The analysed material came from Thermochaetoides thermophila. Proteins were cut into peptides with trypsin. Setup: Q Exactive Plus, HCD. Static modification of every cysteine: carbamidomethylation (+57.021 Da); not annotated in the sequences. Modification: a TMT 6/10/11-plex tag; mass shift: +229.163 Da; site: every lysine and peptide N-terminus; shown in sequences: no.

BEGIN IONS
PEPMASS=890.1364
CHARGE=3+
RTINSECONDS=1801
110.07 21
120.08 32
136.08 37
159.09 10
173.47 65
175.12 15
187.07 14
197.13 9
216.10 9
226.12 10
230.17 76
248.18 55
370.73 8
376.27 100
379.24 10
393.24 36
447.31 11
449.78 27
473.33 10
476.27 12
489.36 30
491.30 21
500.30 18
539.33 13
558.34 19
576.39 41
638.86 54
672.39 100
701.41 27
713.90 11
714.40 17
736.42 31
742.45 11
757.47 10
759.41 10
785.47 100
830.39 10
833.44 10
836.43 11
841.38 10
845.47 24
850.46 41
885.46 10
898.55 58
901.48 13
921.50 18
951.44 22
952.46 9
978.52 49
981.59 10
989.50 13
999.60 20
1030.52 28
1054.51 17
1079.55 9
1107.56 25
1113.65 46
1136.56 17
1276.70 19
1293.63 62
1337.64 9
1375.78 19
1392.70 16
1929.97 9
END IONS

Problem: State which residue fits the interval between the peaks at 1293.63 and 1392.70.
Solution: The separation is 99.07, consistent with valine (V) at residue mass 99.07.

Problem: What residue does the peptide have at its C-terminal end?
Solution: K, that is, lysine.

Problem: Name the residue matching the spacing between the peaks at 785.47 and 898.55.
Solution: gap=113.08; residue=leucine or isoleucine (L/I); residue mass=113.08

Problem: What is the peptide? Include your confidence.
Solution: SLGANILTNYVGEEGANCSLK
Estimated probability: 0.99

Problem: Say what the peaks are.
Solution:
ion	m/z
imm Y	136.08
int GE	187.07
int TN	216.10
whole tag	230.17
y1	376.27
y2	489.36
b4	558.34
y3	576.39
b5	672.39
y4	736.42
a6	757.47
b6	785.47
y5-NH3	833.44
y5	850.46
b7	898.55
y6	921.50
y7	978.52
b8-H2O	981.59
b8	999.60
y8	1107.56
b9	1113.65
b10	1276.70
y10	1293.63
b11	1375.78
y11	1392.70

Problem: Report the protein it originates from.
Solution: alcohol O-acetyltransferase (CTHT_0066490, G0SGI9, Chaetomium thermophilum), residues 204 to 224.

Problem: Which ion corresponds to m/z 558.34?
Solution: m/z 558.34 represents b4, namely the first 4 residues (SLGA), charge 1+.

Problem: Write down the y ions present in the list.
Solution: y1, y2, y3, y4, y5, y6, y7, y8, y10 and y11.